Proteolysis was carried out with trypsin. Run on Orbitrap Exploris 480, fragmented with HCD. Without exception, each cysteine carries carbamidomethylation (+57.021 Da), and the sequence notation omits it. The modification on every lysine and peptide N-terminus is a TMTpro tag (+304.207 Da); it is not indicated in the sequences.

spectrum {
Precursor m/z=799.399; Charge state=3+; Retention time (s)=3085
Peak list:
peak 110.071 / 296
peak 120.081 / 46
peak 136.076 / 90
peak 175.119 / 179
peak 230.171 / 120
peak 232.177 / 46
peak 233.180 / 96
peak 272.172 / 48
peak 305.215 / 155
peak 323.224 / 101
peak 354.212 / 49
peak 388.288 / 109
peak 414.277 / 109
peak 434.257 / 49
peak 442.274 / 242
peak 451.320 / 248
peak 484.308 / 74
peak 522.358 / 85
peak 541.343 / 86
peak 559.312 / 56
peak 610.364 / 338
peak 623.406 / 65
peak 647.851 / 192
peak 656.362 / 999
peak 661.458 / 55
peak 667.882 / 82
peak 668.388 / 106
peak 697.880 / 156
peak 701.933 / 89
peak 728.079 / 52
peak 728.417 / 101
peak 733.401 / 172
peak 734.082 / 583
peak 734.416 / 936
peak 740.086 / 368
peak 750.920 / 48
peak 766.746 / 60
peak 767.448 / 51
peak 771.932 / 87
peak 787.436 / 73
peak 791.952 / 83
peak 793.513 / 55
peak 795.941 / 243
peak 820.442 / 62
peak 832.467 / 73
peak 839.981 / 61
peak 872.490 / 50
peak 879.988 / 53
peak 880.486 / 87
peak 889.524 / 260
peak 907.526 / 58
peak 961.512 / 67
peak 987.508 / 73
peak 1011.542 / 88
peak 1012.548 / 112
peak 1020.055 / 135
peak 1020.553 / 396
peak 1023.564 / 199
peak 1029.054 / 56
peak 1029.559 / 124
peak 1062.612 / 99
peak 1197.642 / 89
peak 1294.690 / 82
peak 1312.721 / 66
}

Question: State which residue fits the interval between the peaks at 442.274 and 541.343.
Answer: Gap: 99.069 | Match: valine (V) | Residue mass: 99.068

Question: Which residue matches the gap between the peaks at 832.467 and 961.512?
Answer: The separation is 129.045, consistent with glutamate (E) at residue mass 129.043.

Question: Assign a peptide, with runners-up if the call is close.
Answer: HVS(ph)PVT(ph)PPREVPIYANR (secure, 99%)

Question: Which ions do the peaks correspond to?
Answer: 110.07 -> imm. H | 136.08 -> imm. Y | 175.12 -> y1 | 305.22 -> whole tag | 354.21 -> b4-H3PO4^2+ | 414.28 -> a1 | 442.27 -> b1 | 541.34 -> b2 | 559.31 -> y9^2+ | 610.36 -> b3-H3PO4 | 647.85 -> y11-NH3^2+ | 656.36 -> y11^2+ | 697.88 -> y12-H3PO4^2+ | 733.40 -> y6 | 766.75 -> precursor-H3PO4^3+ | 795.94 -> y14-H3PO4^2+ | 832.47 -> y7 | 961.51 -> y8 | 987.51 -> b6-H3PO4 | 1197.64 -> y10-NH3 | 1294.69 -> y11-NH3

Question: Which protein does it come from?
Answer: Disintegrin and metalloproteinase domain-containing protein 9 (ADAM9, Q13443), residues 756 to 772.

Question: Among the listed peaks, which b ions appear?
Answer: b1 and b2.

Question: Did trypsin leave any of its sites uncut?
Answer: Count: 1. Location: after R9.